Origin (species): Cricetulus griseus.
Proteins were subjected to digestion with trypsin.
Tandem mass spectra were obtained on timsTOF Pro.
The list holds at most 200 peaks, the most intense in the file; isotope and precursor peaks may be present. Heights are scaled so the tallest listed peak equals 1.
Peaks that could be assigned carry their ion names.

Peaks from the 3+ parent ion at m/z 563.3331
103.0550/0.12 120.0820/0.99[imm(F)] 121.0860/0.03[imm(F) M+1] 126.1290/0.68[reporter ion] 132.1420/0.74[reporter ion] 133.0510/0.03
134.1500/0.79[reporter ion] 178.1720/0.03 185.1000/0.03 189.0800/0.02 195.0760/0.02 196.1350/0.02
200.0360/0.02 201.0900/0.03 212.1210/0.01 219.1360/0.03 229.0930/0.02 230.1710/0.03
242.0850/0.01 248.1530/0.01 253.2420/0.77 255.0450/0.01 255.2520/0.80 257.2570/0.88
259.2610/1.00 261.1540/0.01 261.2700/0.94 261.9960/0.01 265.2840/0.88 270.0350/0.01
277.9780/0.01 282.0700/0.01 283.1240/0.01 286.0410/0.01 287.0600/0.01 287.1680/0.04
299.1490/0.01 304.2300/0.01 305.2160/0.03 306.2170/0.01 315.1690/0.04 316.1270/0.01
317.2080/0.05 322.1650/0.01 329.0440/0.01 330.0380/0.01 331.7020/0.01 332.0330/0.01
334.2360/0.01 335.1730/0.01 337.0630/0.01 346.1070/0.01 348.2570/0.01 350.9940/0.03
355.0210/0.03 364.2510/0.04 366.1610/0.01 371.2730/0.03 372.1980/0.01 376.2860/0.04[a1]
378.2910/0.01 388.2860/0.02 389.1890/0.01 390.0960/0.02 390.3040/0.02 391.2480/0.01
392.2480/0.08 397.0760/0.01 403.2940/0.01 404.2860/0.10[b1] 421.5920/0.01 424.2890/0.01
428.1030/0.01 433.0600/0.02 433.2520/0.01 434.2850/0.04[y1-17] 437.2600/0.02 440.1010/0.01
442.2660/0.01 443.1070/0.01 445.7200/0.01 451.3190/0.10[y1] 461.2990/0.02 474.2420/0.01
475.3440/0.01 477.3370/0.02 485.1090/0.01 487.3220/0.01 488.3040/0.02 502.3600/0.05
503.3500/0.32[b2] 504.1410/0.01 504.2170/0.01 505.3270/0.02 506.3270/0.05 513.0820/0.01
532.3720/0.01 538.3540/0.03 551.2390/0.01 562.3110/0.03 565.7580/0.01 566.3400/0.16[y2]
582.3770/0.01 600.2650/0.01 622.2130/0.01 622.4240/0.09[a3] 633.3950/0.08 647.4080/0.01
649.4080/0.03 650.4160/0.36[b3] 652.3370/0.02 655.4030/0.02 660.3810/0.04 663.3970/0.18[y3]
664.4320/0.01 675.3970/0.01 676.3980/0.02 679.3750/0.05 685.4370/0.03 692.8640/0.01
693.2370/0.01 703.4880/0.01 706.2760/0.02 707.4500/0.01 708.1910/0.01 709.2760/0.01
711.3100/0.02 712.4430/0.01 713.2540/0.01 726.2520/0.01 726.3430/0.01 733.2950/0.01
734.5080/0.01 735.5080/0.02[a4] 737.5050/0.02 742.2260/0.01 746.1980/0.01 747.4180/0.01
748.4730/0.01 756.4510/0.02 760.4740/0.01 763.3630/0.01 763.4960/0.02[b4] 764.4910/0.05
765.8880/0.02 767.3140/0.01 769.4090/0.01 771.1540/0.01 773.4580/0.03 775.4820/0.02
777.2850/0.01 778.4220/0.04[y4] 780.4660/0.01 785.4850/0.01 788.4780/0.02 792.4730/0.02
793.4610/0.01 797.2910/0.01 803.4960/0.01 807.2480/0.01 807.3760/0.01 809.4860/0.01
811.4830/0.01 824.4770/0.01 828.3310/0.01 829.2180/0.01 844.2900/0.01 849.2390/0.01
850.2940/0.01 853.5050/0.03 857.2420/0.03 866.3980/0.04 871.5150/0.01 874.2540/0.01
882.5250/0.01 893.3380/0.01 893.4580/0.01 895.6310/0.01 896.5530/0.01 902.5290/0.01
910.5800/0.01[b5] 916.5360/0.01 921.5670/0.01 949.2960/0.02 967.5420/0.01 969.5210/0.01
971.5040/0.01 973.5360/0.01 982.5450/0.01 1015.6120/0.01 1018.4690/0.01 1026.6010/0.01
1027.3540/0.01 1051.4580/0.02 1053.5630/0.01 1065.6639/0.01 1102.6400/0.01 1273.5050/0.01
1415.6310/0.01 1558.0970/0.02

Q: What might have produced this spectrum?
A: [TMTpro]-VVFIFDPDK[TMTpro] - firm

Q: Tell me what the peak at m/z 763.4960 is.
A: You are looking at b4 at m/z 763.4960, which corresponds to the first 4 residues (VVFI), charge 1+.